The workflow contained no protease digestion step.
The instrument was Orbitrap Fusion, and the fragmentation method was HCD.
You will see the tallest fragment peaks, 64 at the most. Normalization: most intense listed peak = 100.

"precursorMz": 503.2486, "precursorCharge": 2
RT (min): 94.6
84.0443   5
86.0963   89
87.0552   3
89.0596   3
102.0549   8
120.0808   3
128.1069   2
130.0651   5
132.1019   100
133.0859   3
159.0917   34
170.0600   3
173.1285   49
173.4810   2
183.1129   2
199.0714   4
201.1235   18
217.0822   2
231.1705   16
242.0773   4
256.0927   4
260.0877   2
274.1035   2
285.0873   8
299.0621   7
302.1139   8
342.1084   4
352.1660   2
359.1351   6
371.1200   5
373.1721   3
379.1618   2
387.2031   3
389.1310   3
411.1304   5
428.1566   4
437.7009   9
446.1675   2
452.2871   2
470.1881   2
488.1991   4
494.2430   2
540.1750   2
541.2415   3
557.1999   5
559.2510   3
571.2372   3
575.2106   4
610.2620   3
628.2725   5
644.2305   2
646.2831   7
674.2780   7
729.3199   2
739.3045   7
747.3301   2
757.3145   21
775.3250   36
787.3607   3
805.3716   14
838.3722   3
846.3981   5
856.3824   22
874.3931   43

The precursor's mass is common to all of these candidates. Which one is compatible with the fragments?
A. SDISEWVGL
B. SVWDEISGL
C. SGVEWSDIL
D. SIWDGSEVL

Candidate D. The matched b and y ions number 2 for A, 2 for B, 5 for C and 9 for D.

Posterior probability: 0.99
Assigned peaks:
immonium E-H2O 84.0443
immonium L/I 86.0963
immonium E 102.0549
y1 132.1019
immonium W 159.0917
a2 173.1285
b2-H2O 183.1129
SE-H2O internal 199.0714
b2 201.1235
SE internal 217.0822
y2 231.1705
DGS-H2O internal 242.0773
GSE-H2O internal 256.0927
DGS internal 260.0877
GSE internal 274.1035
WD internal 302.1139
WDG internal 359.1351
GSEV internal 373.1721
b3 387.2031
DGSE internal 389.1310
WDGS internal 446.1675
p-H2O++ 494.2430
b5-H2O 541.2415
b5 559.2510
b6-H2O 628.2725
b6 646.2831
a7 747.3301
b7-H2O 757.3145
b7 775.3250
y7-H2O 787.3607
y7 805.3716
a8 846.3981
b8-H2O 856.3824
b8 874.3931